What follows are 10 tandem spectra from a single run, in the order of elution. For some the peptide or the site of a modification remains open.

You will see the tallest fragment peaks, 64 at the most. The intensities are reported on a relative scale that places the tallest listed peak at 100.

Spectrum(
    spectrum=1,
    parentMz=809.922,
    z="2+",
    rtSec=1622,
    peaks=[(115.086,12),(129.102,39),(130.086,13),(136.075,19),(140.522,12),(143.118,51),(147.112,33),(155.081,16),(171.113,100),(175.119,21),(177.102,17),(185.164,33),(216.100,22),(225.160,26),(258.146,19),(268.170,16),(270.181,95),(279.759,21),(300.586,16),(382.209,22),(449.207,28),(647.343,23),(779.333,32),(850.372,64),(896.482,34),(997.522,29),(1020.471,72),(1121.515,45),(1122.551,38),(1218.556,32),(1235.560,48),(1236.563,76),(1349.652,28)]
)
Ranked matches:
  AVVINTGIANAC(+57.02)TGEK with an M+1 precursor: high
Modified residues: carbamidomethylation on C12; Organism: Anaerostipes caccae; Residues whose order the peaks leave open: A1-V2, G7-I8, N10-E15
Fragment matches:
m/z 147.112: y1
m/z 779.333: y7
m/z 850.372: y8
m/z 1020.471: y10
m/z 1121.515: y11
m/z 1235.560: y12
m/z 171.113: b2
m/z 270.181: b3
m/z 129.102: y1-H2O
m/z 130.086: y1-NH3
m/z 258.146: y2-H2O
m/z 1218.556: y12-NH3
m/z 143.118: a2
m/z 1236.563: y12 M+1

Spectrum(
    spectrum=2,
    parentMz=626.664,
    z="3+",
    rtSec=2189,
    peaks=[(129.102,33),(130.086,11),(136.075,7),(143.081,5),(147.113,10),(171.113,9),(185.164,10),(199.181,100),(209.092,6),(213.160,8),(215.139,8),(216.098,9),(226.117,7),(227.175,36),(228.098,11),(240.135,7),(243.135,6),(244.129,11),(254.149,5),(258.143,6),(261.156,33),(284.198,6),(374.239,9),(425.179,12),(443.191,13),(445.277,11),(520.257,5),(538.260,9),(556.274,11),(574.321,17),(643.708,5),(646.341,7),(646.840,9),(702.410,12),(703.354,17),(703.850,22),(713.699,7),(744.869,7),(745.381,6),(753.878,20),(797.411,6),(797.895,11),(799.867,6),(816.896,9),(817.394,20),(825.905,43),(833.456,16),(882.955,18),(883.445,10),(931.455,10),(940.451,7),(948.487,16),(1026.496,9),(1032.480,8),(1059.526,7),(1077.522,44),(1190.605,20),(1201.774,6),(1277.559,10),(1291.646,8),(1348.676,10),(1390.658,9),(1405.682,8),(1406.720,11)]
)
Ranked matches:
  ILGSTGGTIEDMKEAINK with an M+1 precursor: high
Modified residues: none; Organism: Anaerostipes caccae; Residues whose order the peaks leave open: none
Fragment matches:
m/z 147.113: y1
m/z 261.156: y2
m/z 374.239: y3
m/z 445.277: y4
m/z 574.321: y5
m/z 702.410: y6
m/z 833.456: y7
m/z 948.487: y8
m/z 1077.522: y9
m/z 1190.605: y10
m/z 1291.646: y11
m/z 646.341: y11^2+
m/z 1348.676: y12
m/z 1405.682: y13
m/z 703.354: y13^2+
m/z 753.878: y14^2+
m/z 825.905: y16^2+
m/z 227.175: b2
m/z 284.198: b3
m/z 129.102: y1-H2O
m/z 130.086: y1-NH3
m/z 244.129: y2-NH3
m/z 931.455: y8-NH3
m/z 1059.526: y9-H2O
m/z 744.869: y14-H2O^2+
m/z 816.896: y16-H2O^2+
m/z 817.394: y16-NH3^2+
m/z 199.181: a2
m/z 171.113: int LG
m/z 215.139: int TI
m/z 216.098: int TGG
m/z 240.135: int KE-H2O
m/z 243.135: int IE
m/z 258.143: int KE
m/z 646.840: y11^2+ M+1
m/z 703.850: y13^2+ M+1

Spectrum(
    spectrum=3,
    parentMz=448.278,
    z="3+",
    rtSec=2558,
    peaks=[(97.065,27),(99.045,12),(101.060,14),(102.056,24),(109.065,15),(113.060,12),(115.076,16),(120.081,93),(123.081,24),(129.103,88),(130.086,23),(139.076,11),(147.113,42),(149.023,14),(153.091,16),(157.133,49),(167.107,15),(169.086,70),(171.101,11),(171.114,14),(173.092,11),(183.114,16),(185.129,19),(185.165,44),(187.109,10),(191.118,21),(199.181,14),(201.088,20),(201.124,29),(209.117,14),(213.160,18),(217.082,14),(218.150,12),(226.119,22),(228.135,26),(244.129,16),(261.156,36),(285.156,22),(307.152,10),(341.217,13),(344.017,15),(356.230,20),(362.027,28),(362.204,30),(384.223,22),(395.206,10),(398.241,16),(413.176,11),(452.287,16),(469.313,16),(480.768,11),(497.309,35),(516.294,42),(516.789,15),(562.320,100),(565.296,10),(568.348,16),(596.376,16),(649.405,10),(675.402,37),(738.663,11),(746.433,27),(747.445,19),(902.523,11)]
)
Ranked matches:
  VLGGLGVAIISTNK with an M+1 precursor: high
Modified residues: none; Organism: Anaerostipes caccae; Residues whose order the peaks leave open: V1-L2, G3-L5, I10-S11
Fragment matches:
m/z 147.113: y1
m/z 261.156: y2
m/z 362.204: y3
m/z 562.320: y5
m/z 675.402: y6
m/z 746.433: y7
m/z 902.523: y9
m/z 213.160: b2
m/z 497.309: b6
m/z 596.376: b7
m/z 129.103: y1-H2O
m/z 130.086: y1-NH3
m/z 244.129: y2-NH3
m/z 173.092: y3-NH3^2+
m/z 649.405: b8-H2O
m/z 185.165: a2
m/z 469.313: a6
m/z 228.135: int LGG
m/z 285.156: int GGLG
m/z 341.217: int LGGL

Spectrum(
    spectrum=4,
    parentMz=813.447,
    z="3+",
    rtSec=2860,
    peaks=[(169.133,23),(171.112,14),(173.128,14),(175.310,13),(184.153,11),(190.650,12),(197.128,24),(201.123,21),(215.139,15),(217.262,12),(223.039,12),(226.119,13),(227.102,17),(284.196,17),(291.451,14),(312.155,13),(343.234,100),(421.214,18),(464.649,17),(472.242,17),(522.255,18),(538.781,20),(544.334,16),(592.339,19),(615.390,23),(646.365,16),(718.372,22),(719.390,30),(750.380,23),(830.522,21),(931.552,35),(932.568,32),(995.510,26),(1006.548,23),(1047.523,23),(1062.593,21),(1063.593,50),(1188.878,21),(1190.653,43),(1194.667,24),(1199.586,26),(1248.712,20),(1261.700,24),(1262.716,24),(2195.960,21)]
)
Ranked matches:
  KYETPVKETVAGAMTGVFAIPVK with an M+2 precursor: fairly high
Modified residues: none; Organism: Anaerostipes caccae; Residues whose order the peaks leave open: K1-E3, P5-V6, K7-T9, G12-A13, G16-I20, P21-K23
Fragment matches:
m/z 343.234: y3
m/z 830.522: y8
m/z 931.552: y9
m/z 1062.593: y10
m/z 1190.653: y12
m/z 1261.700: y13
m/z 421.214: b3
m/z 522.255: b4
m/z 718.372: b6
m/z 538.781: b9^2+
m/z 1063.593: y10 M+1

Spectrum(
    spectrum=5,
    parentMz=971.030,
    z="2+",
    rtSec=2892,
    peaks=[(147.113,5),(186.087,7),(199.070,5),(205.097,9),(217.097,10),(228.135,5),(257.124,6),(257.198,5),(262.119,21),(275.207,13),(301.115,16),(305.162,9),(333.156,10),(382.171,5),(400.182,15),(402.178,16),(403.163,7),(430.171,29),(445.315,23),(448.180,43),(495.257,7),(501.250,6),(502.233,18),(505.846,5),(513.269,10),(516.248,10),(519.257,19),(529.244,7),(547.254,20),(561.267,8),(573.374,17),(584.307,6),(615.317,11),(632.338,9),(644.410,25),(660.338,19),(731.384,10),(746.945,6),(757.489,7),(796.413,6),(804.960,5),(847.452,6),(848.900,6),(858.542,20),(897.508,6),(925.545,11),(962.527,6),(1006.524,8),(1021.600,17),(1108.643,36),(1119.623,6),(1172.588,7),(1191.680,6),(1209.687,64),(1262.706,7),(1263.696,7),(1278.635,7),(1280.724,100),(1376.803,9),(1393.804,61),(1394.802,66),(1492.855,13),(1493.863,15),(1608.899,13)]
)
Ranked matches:
  FGGADVLATSYTLAQGIKK with an M+1 precursor: high
Modified residues: none; Organism: Anaerostipes caccae; Residues whose order the peaks leave open: F1-G2, G16-I17
Fragment matches:
m/z 147.113: y1
m/z 275.207: y2
m/z 445.315: y4
m/z 573.374: y5
m/z 644.410: y6
m/z 757.489: y7
m/z 858.542: y8
m/z 1021.600: y9
m/z 1108.643: y10
m/z 1209.687: y11
m/z 1280.724: y12
m/z 1393.804: y13
m/z 1492.855: y14
m/z 746.945: y14^2+
m/z 205.097: b2
m/z 262.119: b3
m/z 333.156: b4
m/z 448.180: b5
m/z 547.254: b6
m/z 660.338: b7
m/z 731.384: b8
m/z 257.198: y2-H2O
m/z 1191.680: y11-H2O
m/z 1262.706: y12-H2O
m/z 1263.696: y12-NH3
m/z 1376.803: y13-NH3
m/z 430.171: b5-H2O
m/z 529.244: b6-H2O
m/z 1278.635: b13-H2O
m/z 305.162: a4
m/z 519.257: a6
m/z 632.338: a7
m/z 186.087: int QG
m/z 257.124: int AQG
m/z 301.115: int GGAD
m/z 1394.802: y13 M+1
m/z 1493.863: y14 M+1

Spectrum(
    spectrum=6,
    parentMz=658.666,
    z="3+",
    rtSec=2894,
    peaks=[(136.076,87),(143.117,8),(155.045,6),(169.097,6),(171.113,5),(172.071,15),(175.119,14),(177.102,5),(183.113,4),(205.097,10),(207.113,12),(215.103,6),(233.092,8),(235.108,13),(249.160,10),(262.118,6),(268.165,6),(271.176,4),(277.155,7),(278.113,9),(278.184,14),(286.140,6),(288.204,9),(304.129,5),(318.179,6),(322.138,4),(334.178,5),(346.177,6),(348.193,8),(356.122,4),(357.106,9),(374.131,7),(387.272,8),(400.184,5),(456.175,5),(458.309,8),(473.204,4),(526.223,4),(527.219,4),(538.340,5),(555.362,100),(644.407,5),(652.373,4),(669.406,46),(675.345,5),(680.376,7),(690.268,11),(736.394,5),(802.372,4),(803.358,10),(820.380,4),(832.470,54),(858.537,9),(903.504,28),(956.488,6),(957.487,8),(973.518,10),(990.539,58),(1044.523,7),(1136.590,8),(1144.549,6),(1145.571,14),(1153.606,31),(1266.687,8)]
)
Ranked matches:
  GNSDVAYLYSAYNPAVLR with an M+1 precursor: high
Modified residues: none; Organism: Anaerostipes caccae; Residues whose order the peaks leave open: G1-N2, S3-D4, A6-Y7
Fragment matches:
m/z 175.119: y1
m/z 288.204: y2
m/z 387.272: y3
m/z 458.309: y4
m/z 555.362: y5
m/z 278.184: y5^2+
m/z 669.406: y6
m/z 832.470: y7
m/z 903.504: y8
m/z 990.539: y9
m/z 1153.606: y10
m/z 1266.687: y11
m/z 172.071: b2
m/z 374.131: b4
m/z 473.204: b5
m/z 820.380: b8
m/z 271.176: y2-NH3
m/z 538.340: y5-NH3
m/z 652.373: y6-NH3
m/z 973.518: y9-NH3
m/z 155.045: b2-NH3
m/z 356.122: b4-H2O
m/z 357.106: b4-NH3
m/z 456.175: b5-NH3
m/z 526.223: b6-H2O
m/z 690.268: b7-NH3
m/z 802.372: b8-H2O
m/z 803.358: b8-NH3
m/z 143.117: int VA-CO
m/z 169.097: int PA
m/z 171.113: int VA
m/z 207.113: int AY-CO
m/z 215.103: int DV
m/z 235.108: int AY
m/z 249.160: int YL-CO
m/z 268.165: int PAV
m/z 277.155: int YL
m/z 278.113: int YN
m/z 286.140: int DVA
m/z 304.129: int YSA-H2O
m/z 322.138: int YSA
m/z 334.178: int VAY
m/z 348.193: int AYL
m/z 136.076: Imm-Y

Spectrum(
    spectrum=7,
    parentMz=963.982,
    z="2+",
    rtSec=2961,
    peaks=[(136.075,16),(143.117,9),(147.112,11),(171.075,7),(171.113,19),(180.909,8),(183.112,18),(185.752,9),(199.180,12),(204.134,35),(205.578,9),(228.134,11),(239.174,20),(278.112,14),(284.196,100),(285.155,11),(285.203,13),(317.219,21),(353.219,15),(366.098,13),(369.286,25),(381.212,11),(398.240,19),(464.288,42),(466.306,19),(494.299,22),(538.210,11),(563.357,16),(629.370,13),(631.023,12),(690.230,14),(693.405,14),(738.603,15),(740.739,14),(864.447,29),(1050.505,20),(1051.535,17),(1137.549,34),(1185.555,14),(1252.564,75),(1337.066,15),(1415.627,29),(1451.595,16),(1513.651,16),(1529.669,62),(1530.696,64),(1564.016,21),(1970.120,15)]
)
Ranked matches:
  LGLINYDSGEGDEVFLGK with an M+1 precursor: high
Modified residues: none; Organism: Anaerostipes caccae; Residues whose order the peaks leave open: L1-G2, G9-E10, G11-E13
Fragment matches:
m/z 147.112: y1
m/z 204.134: y2
m/z 317.219: y3
m/z 464.288: y4
m/z 563.357: y5
m/z 864.447: y8
m/z 1050.505: y10
m/z 1137.549: y11
m/z 1252.564: y12
m/z 1415.627: y13
m/z 1529.669: y14
m/z 171.113: b2
m/z 284.196: b3
m/z 494.299: b5-NH3
m/z 143.117: a2
m/z 228.134: int IN
m/z 278.112: int NY
m/z 398.240: int GLIN
m/z 136.075: Imm-Y

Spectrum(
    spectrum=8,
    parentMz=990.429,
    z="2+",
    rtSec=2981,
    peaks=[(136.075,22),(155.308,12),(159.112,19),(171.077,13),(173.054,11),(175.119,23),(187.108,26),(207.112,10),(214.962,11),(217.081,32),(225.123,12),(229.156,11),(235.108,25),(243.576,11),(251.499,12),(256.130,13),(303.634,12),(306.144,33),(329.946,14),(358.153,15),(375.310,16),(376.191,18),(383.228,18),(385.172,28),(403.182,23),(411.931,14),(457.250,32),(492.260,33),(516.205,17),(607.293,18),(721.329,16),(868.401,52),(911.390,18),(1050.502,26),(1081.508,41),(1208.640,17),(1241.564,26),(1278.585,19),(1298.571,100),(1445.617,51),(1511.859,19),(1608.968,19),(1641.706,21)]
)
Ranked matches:
  SVSEMFGC(+57.02)NVFNDSVMR with an M+1 precursor: high
Modified residues: carbamidomethylation on C8; Organism: Anaerostipes caccae; Residues whose order the peaks leave open: S1-V2, S3-E4, G7-C8, N9-V10, N12-D13, S14-M16
Fragment matches:
m/z 175.119: y1
m/z 492.260: y4
m/z 721.329: y6
m/z 868.401: y7
m/z 1081.508: y9
m/z 1298.571: y11
m/z 1445.617: y12
m/z 187.108: b2
m/z 403.182: b4
m/z 256.130: b3-H2O
m/z 385.172: b4-H2O
m/z 159.112: a2
m/z 217.081: int SE

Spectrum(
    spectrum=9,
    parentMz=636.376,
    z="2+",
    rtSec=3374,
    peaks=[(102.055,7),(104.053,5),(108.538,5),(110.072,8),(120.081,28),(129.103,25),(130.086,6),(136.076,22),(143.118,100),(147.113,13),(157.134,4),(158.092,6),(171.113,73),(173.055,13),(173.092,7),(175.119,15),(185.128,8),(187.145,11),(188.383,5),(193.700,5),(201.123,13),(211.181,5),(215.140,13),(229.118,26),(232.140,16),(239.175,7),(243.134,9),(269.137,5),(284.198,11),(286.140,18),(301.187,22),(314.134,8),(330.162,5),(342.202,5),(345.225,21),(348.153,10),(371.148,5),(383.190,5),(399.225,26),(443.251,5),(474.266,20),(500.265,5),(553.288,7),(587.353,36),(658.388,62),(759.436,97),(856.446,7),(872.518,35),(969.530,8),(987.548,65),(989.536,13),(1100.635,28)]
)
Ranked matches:
  GILDLTALELGR with an M+1 precursor: high
Modified residues: none; Organism: Anaerostipes caccae; Residues whose order the peaks leave open: G1-I2
Fragment matches:
m/z 175.119: y1
m/z 232.140: y2
m/z 345.225: y3
m/z 474.266: y4
m/z 587.353: y5
m/z 658.388: y6
m/z 759.436: y7
m/z 872.518: y8
m/z 987.548: y9
m/z 1100.635: y10
m/z 171.113: b2
m/z 284.198: b3
m/z 399.225: b4
m/z 158.092: y1-NH3
m/z 969.530: y9-H2O
m/z 143.118: a2
m/z 157.134: int AL-CO
m/z 173.092: int TA
m/z 185.128: int AL
m/z 187.145: int LT-CO
m/z 201.123: int LD-CO
m/z 215.140: int LT
m/z 229.118: int LD
m/z 243.134: int LE
m/z 342.202: int ILD
m/z 443.251: int LDLT
m/z 102.055: Imm-E

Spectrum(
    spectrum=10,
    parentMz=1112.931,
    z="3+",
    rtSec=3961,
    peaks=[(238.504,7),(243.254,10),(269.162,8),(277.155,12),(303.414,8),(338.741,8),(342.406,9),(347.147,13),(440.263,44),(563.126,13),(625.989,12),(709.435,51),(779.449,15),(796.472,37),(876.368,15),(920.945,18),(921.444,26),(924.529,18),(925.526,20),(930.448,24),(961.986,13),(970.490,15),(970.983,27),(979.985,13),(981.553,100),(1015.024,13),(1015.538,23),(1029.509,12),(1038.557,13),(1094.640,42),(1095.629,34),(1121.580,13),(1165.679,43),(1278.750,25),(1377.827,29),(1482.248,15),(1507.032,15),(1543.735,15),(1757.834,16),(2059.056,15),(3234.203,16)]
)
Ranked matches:
  RSPVPIEGSNYDIDVDTVVIAIGQSPNPLIR with an M+2 precursor: medium
  RSPVPIEGSN(+0.98)YDIDVDTVVIAIGQSPNPLIR with an M+1 precursor: very low
Organism: Anaerostipes caccae
Fragment matches, assuming the first:
m/z 709.435: y6
m/z 796.472: y7
m/z 924.529: y8
m/z 981.553: y9
m/z 1094.640: y10
m/z 1165.679: y11
m/z 1278.750: y12
m/z 1377.827: y13
m/z 440.263: b4
m/z 269.162: b5^2+
m/z 779.449: b7
m/z 1543.735: b14
m/z 1757.834: b16
m/z 920.945: b17-H2O^2+
m/z 921.444: b17-NH3^2+
m/z 970.490: b18-H2O^2+
m/z 970.983: b18-NH3^2+
m/z 925.526: y8 M+1

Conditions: Species listed for the study: Anaerostipes caccae and Pseudoramibacter alactolyticus. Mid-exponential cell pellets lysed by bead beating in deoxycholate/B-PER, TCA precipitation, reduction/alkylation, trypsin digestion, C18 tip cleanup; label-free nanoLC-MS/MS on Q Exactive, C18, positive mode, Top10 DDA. The proteins were cleaved with trypsin. Precursors were fragmented using HCD; instrument: Q Exactive.